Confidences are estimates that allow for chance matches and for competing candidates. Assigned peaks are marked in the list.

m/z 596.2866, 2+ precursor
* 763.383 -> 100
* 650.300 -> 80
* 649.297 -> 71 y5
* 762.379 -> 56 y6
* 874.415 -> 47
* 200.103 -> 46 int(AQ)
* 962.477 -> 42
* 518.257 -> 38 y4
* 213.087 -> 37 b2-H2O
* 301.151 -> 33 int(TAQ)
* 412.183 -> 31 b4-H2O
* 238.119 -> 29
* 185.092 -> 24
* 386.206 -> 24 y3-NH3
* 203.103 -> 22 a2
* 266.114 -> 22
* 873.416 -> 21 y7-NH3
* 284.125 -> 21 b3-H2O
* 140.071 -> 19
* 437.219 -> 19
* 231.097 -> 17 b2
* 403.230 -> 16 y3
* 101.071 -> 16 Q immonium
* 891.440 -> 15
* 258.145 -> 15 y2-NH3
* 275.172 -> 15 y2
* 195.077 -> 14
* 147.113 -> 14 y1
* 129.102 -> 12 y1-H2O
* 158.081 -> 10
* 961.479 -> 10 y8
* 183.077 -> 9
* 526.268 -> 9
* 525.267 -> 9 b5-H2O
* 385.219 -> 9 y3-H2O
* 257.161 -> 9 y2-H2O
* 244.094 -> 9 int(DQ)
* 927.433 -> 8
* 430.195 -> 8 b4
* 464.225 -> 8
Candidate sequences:
#1 ETAQLMDQQK [0.99]
Mods: none | Elemental formula: C48H82N14O19S | Calculated mass: 1190.5601 Da | Backbone bonds with an ion: 7 of 9 | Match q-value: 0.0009

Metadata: Source organism: Arabidopsis thaliana. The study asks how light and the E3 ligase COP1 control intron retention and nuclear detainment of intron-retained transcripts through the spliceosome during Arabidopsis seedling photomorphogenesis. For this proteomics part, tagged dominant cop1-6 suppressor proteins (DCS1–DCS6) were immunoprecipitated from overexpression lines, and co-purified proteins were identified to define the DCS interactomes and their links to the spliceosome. The sample: genotype: DCS3 overexpression (HA tag); treatment: immunoprecipitation bait DCS3 (HA tag). The digest was prepared with trypsin. Acquisition details: instrument Orbitrap Fusion, fragmentation HCD.